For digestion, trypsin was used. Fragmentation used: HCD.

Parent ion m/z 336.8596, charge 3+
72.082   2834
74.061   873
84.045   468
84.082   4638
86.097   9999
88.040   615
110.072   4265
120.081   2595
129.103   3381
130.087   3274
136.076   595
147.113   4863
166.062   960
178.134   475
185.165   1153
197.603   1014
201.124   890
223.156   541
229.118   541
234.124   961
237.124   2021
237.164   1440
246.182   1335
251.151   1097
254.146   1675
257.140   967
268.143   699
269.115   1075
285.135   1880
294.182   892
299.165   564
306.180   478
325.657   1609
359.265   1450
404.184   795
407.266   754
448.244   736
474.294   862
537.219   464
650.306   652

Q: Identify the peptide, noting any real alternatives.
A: LHFHN(+0.98)LVK
Chance of being right: 99%
Could also be: none

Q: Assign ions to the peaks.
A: 72.082 is immonium V | 74.061 is y_1(2+) | 84.082 is immonium K-17 | 86.097 is immonium L/I | 110.072 is immonium H | 120.081 is immonium F | 129.103 is y_1-18 | 130.087 is y_1-17 | 147.113 is y_1 | 201.124 is internal N(+0.98)L-28 | 223.156 is a_2 | 229.118 is internal N(+0.98)L | 246.182 is y_2 | 251.151 is b_2 | 257.140 is internal HF-28 | 268.143 is b_4(2+) | 285.135 is internal HF | 299.165 is y_7(3+) | 306.180 is y_5(2+) | 325.657 is b_5(2+) | 359.265 is y_3 | 448.244 is y_7(2+) | 474.294 is y_4 | 537.219 is internal HFHN(+0.98) | 650.306 is b_5